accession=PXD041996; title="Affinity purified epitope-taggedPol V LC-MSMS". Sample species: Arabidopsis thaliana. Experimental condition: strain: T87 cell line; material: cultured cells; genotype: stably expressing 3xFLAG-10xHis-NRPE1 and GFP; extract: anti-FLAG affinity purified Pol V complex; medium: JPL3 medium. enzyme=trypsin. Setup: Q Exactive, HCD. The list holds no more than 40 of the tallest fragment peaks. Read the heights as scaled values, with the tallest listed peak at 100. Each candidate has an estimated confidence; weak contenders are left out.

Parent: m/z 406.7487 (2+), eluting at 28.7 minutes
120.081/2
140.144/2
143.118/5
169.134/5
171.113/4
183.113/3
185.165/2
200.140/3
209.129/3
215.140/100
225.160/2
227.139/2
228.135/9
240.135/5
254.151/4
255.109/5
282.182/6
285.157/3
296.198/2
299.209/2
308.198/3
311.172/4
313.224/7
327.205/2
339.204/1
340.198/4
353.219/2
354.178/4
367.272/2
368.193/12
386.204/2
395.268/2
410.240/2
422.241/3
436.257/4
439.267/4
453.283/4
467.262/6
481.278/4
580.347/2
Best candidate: no peptide assigned
Precursor neutral mass: 811.483 Da